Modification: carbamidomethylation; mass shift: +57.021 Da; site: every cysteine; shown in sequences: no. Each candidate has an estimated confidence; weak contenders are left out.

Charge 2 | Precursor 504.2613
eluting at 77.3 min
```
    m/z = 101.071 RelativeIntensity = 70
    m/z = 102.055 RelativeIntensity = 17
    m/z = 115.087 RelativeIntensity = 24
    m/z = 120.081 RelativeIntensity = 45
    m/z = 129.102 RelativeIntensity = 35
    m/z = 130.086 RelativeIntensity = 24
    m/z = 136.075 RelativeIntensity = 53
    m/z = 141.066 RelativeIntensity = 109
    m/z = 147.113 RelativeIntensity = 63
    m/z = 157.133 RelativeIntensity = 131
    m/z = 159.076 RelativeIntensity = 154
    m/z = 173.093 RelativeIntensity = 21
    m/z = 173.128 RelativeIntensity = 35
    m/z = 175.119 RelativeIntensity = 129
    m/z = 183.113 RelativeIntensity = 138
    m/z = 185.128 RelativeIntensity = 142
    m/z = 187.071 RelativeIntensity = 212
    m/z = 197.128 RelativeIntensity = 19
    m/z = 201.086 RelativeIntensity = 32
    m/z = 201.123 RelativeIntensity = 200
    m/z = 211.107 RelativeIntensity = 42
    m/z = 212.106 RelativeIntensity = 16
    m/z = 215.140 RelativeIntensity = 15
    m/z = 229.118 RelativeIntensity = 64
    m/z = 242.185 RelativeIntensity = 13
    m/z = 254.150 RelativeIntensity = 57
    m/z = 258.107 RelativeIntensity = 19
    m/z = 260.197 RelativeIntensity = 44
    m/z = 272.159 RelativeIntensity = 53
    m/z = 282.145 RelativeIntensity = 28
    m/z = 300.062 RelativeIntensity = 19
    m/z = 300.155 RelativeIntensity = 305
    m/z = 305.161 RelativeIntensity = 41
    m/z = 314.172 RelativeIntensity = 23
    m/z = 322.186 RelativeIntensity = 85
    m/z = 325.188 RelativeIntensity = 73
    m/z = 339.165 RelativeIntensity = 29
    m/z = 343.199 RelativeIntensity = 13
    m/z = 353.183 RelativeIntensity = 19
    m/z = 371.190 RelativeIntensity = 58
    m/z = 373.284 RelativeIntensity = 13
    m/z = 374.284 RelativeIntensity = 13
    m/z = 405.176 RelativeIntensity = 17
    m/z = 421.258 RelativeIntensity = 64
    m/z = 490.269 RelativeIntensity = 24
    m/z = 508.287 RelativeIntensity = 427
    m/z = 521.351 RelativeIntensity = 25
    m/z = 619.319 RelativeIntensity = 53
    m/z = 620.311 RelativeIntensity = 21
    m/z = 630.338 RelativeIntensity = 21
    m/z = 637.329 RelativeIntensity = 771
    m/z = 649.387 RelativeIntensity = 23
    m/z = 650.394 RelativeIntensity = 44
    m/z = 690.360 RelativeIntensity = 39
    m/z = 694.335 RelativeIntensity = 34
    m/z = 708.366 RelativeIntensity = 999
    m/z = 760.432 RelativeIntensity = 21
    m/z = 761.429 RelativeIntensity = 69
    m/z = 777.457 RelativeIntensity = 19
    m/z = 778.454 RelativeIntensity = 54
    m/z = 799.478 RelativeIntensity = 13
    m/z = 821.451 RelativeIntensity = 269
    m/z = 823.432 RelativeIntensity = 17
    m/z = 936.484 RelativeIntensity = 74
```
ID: ADLAESVFR
Match confidence: 0.99
Chemical formula: C44H70N12O15 | Precursor error: -0.3 ppm | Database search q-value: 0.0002 | Precursor neutral mass: 1006.508 Da
Marked peaks: 175.119 y1, 322.186 y2, 421.258 y3, 508.287 y4, 637.329 y5, 708.366 y6, 821.451 y7, 936.484 y8, 187.071 b2, 300.155 b3, 371.190 b4, 305.161 y2-NH3, 619.319 y5-H2O, 690.360 y6-H2O, 282.145 b3-H2O, 353.183 b4-H2O, 159.076 a2, 272.159 a3, 343.199 a4, 157.133 int. LA-CO, 173.093 int. AE-CO, 185.128 int. LA, 201.086 int. AE, 201.123 int. DL-CO, 229.118 int. DL, 314.172 int. LAE, 102.055 immonium E, 120.081 immonium F

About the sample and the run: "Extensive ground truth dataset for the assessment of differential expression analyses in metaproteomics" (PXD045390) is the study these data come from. Proteins were digested with trypsin. Tandem mass spectra were obtained on Orbitrap Exploris 480 by means of HCD fragmentation.